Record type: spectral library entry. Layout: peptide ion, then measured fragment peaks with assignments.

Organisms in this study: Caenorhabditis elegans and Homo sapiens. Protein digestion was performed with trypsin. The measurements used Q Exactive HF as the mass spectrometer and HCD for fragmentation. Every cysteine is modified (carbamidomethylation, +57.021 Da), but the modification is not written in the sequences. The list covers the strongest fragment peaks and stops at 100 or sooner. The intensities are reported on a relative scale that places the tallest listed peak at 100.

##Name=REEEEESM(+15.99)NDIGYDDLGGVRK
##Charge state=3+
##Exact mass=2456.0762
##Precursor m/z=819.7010
175.120 = 11; 183.150 = 12; 185.092 = 3; 193.097 = 4; 201.123 = 6
211.144 = 16; 226.119 = 8; 230.113 = 6; 235.074 = 4; 240.097 = 5
244.166 = 19; 261.159 = 3; 268.128 = 8; 286.103 = 5; 286.148 = 4 = b2
303.177 = 5; 311.207 = 6; 325.188 = 4; 339.202 = 30; 383.156 = 17
386.216 = 10; 415.192 = 5 = b3; 422.166 = 3; 429.246 = 5; 438.273 = 11
440.177 = 11; 450.212 = 8; 456.218 = 4; 459.223 = 8; 464.145 = 4 = int SM(+15.99)ND
473.248 = 29; 477.236 = 3; 483.746 = 5; 499.297 = 6 = y5-NH3; 511.766 = 4 = y9++
516.325 = 14 = y5; 527.207 = 4 = b4-NH3; 540.276 = 8 = y10++; 544.235 = 6 = b4; 548.303 = 5
558.288 = 7; 563.293 = 5; 592.224 = 5; 601.235 = 7; 622.288 = 3
624.228 = 5 = b10-H2O++; 629.409 = 13 = y6; 633.239 = 10 = b10++; 636.353 = 5; 640.290 = 6
673.274 = 8 = b5; 698.298 = 5; 714.353 = 100; 742.852 = 7; 743.342 = 3
744.434 = 11 = y7; 755.312 = 9; 764.406 = 5; 774.320 = 5; 782.392 = 7
786.368 = 4; 787.402 = 4; 791.380 = 25; 792.710 = 4; 794.335 = 5
798.375 = 6; 798.691 = 6; 802.322 = 23 = b6; 805.380 = 3; 810.887 = 6
813.382 = 5; 813.706 = 4 = precursor-H2O+++; 827.432 = 5; 859.468 = 10 = y8; 871.343 = 7 = b7-H2O
884.458 = 40; 889.358 = 10 = b7; 893.450 = 5; 897.435 = 5; 907.419 = 13
925.424 = 14; 951.453 = 5; 957.454 = 4; 958.454 = 4; 977.467 = 4
999.484 = 24; 1009.962 = 4; 1021.510 = 3; 1022.527 = 12 = y9; 1036.384 = 8 = b8
1079.547 = 48 = y10; 1112.575 = 13; 1166.527 = 4; 1192.625 = 10 = y11; 1199.604 = 23
1201.456 = 11 = b10-CH4SO; 1265.460 = 17 = b10; 1314.614 = 5; 1371.630 = 13; 1484.698 = 84
Conf.: firm

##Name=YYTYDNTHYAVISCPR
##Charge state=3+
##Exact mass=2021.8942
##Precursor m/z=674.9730
147.044 = 2; 158.093 = 2 = y1-NH3; 175.119 = 5 = y1; 192.102 = 4; 201.123 = 4 = int IS
216.098 = 4 = int NT; 229.118 = 6; 230.079 = 2 = int DN; 237.123 = 20 = int YT-CO; 239.114 = 4 = int TH
245.078 = 2; 247.107 = 3 = int YT-H2O; 254.117 = 3; 255.145 = 14 = y2-NH3; 265.118 = 11 = int YT
272.172 = 9 = y2; 273.134 = 2 = int HY-CO; 279.096 = 2 = int YD; 299.139 = 100 = a2; 301.128 = 6 = int HY
314.098 = 2; 327.133 = 14 = b2; 331.125 = 2 = int DNT; 353.157 = 2 = int NTH; 361.150 = 2
372.168 = 2 = int HYA; 380.145 = 5 = int TYD; 382.176 = 2; 391.197 = 2; 393.138 = 2 = int YDN
402.176 = 2 = int THY; 410.171 = 4 = b3-H2O; 415.175 = 3 = y3-NH3; 427.184 = 2; 428.183 = 5 = b3
432.201 = 7 = y3; 440.187 = 2; 468.182 = 5 = int DNTH; 476.170 = 2; 494.190 = 3 = int TYDN
516.223 = 2 = int NTHY; 519.235 = 21 = y4; 520.709 = 2 = b8-H2O++; 551.778 = 10 = y9++; 559.216 = 2
577.224 = 3; 595.237 = 4; 602.301 = 3 = y10++; 603.255 = 4; 613.247 = 2
631.252 = 4; 632.320 = 27 = y5; 650.317 = 2 = y11-H2O++; 650.814 = 2 = y11-NH3++; 659.323 = 4 = y11++
686.305 = 3; 687.283 = 2; 704.303 = 5; 708.332 = 2; 714.286 = 4
715.275 = 2; 716.834 = 8 = y12++; 717.828 = 2; 719.366 = 4; 720.370 = 5
731.388 = 25 = y6; 732.290 = 5; 789.365 = 2 = y13-H2O++; 789.861 = 2 = y13-NH3++; 790.407 = 7
791.410 = 11; 794.310 = 2; 798.366 = 9 = y13++; 802.425 = 54 = y7; 831.381 = 2
831.874 = 2; 839.880 = 3 = y14-H2O++; 840.383 = 8 = y14-NH3++; 844.410 = 2; 848.892 = 18 = y14++
865.347 = 2; 867.353 = 3; 877.340 = 3; 895.360 = 5; 904.492 = 2
921.413 = 2 = y15-H2O++; 921.915 = 3 = y15-NH3++; 930.416 = 3 = y15++; 931.403 = 2; 947.452 = 2
965.488 = 50 = y8; 967.476 = 4; 991.518 = 4; 1065.454 = 4; 1102.546 = 25 = y9
1120.556 = 3; 1203.588 = 5 = y10; 1235.586 = 3; 1317.623 = 3; 1432.655 = 4 = y12
Conf.: firm

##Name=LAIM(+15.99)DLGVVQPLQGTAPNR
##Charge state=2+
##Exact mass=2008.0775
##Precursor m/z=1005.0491
138.055 = 4; 147.113 = 6; 157.134 = 5 = a2; 159.092 = 3; 171.076 = 5
175.119 = 13 = y1; 180.102 = 6; 183.150 = 3 = int PL-CO; 185.128 = 16 = b2; 185.165 = 3
186.124 = 4; 197.129 = 5; 201.123 = 4; 211.145 = 3 = int PL; 212.103 = 3 = int PN
213.086 = 3; 215.140 = 3; 226.120 = 3 = int QP; 227.102 = 7; 228.135 = 5 = int VQ
234.146 = 3; 242.149 = 3 = int LQ; 243.134 = 4; 244.096 = 3; 244.165 = 3
253.191 = 4; 261.127 = 13 = int IM(+15.99); 263.070 = 16 = int M(+15.99)D; 270.181 = 4 = int LGV; 298.212 = 15 = b3
302.703 = 3; 312.155 = 6; 332.163 = 10 = int AIM(+15.99); 339.204 = 5 = int QPL; 340.187 = 6
341.217 = 5; 348.157 = 3; 369.185 = 7 = y3-NH3; 376.154 = 41 = int IM(+15.99)D; 381.252 = 3 = b4-CH4SO
385.207 = 4 = int DLGV; 386.215 = 31 = y3; 390.163 = 7; 413.241 = 3; 429.179 = 4
433.176 = 7 = int M(+15.99)DLG; 445.248 = 11 = b4; 447.191 = 18 = int AIM(+15.99)D; 457.252 = 15 = y4; 461.244 = 4
478.267 = 3; 489.240 = 7 = int IM(+15.99)DL; 496.277 = 6 = b5-CH4SO; 503.248 = 3; 504.246 = 5
514.266 = 5; 515.252 = 4; 532.258 = 8; 542.264 = 9 = b5-H2O; 546.260 = 3
558.297 = 4 = y5; 560.275 = 25 = b5; 569.329 = 3; 572.280 = 4; 599.289 = 4
609.360 = 5 = b6-CH4SO; 614.321 = 5; 615.323 = 23 = y6; 617.297 = 10; 627.347 = 3
628.340 = 4; 631.314 = 4; 645.355 = 9; 652.369 = 3; 673.357 = 5 = b6
716.366 = 13; 726.363 = 4; 730.379 = 8 = b7; 743.378 = 13 = y7; 765.454 = 4 = b8-CH4SO
801.446 = 4; 815.434 = 5; 829.448 = 7 = b8; 856.458 = 4 = y8; 928.513 = 4 = b9
936.496 = 6 = y9-NH3; 953.518 = 100 = y9; 1063.574 = 6 = y10-H2O; 1064.552 = 13 = y10-NH3; 1081.577 = 58 = y10
1163.613 = 4 = y11-NH3; 1180.644 = 82 = y11; 1182.630 = 3; 1279.709 = 19 = y12; 1319.695 = 5 = y13-NH3
1336.734 = 83 = y13; 1449.823 = 16 = y14; 1564.852 = 20 = y15; 1647.858 = 5; 1711.861 = 3
Conf.: firm

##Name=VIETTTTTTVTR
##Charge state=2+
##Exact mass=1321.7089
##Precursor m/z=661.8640
101.072 = 21; 102.056 = 9 = immonium E; 110.072 = 21; 112.051 = 8; 112.087 = 3 = immonium R-NH3
120.081 = 7; 123.392 = 2; 129.066 = 6; 129.102 = 11; 130.086 = 7
133.060 = 2; 136.062 = 4; 136.076 = 12; 143.082 = 5; 146.092 = 4
147.113 = 16; 156.077 = 3; 157.097 = 2; 159.077 = 3; 169.134 = 2
171.077 = 9; 172.072 = 4; 173.093 = 2; 173.128 = 3 = int TV-CO; 175.087 = 3
175.120 = 18 = y1; 183.113 = 3 = int TV-H2O; 183.149 = 3; 185.092 = 10 = int TT-H2O; 185.128 = 7
185.146 = 4; 185.165 = 100 = a2; 186.087 = 3; 186.125 = 3; 187.108 = 3
197.127 = 2; 199.106 = 3; 201.124 = 5 = int TV; 203.103 = 5 = int TT; 208.036 = 2
211.145 = 4; 213.087 = 7; 213.160 = 44 = b2; 214.118 = 5; 215.139 = 7 = int IE-CO
218.150 = 3; 227.102 = 4; 229.119 = 3; 233.131 = 4; 242.113 = 6
243.134 = 8 = int IE; 244.166 = 4; 245.076 = 3; 257.125 = 2; 259.142 = 3 = y2-NH3
262.143 = 4; 268.129 = 3; 276.166 = 5 = y2; 286.142 = 5; 287.098 = 5
296.124 = 5; 302.730 = 2; 304.158 = 2; 314.134 = 3; 326.170 = 4
329.038 = 3; 342.203 = 9 = b3; 357.139 = 3; 375.227 = 5; 380.177 = 2
387.191 = 2; 422.732 = 3; 440.228 = 3; 473.248 = 3; 475.303 = 2
476.284 = 6 = y4; 480.220 = 3; 515.205 = 3; 528.770 = 4; 529.265 = 2
571.310 = 9; 577.331 = 10 = y5; 617.328 = 2; 621.258 = 2; 643.313 = 5
644.297 = 6; 650.337 = 3; 678.380 = 15 = y6; 761.398 = 3; 779.424 = 23 = y7
880.472 = 24 = y8; 908.430 = 4; 945.503 = 3; 981.523 = 33 = y9; 1066.544 = 5
1068.464 = 2; 1074.529 = 3; 1092.562 = 10 = y10-H2O; 1093.551 = 2 = y10-NH3; 1110.567 = 56 = y10
Conf.: firm